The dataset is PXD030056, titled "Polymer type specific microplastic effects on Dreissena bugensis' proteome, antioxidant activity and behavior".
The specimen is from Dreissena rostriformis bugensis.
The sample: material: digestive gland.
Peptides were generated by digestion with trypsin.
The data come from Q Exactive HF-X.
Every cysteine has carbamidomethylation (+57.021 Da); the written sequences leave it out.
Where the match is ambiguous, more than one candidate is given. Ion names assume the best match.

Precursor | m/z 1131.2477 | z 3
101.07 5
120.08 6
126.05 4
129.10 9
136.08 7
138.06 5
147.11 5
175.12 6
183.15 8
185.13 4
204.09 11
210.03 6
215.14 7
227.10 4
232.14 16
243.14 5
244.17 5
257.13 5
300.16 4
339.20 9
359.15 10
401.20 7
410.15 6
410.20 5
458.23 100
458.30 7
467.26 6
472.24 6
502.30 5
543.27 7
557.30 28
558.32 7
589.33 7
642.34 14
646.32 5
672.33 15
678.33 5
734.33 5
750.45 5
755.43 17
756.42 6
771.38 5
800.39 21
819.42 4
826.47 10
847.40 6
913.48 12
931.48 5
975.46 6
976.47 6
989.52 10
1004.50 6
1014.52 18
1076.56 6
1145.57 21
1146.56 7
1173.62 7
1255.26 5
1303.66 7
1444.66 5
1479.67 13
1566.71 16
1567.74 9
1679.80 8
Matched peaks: Imm-Q 101.07, Imm-Y 136.08, y1 175.12, internal IA 185.13, internal TL 215.14, b2-NH3 227.10, y2 232.14, internal QQ 257.13, internal DIA 300.16, internal PLQ 339.20, b3 359.15, y4 458.23, internal PLQQ 467.26, b4 472.24, b5 543.27, y5 557.30, b6 642.34, y6 672.33, b7 755.43, y7 800.39, b8 826.47, y8 913.48, b9 989.52, y9 1014.52, b10 1076.56, y10 1145.57, b11 1173.62, y13 1479.67, y14 1566.71, y15 1679.80
Sequence: DKDIAVLAYSPLQQGLLSGNYMTLQDVPEGR
Conf.: 99%
Not ruled out: -
Mods: none
Elemental formula: C149H239N39O49S
Matched intensity: 67%
Cleavages seen: 21 of 30
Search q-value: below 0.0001
Observed mass: 3390.721 Da
Residues the ladder does not order: D1-D3, L12-L16, G19-Y21, P28-E29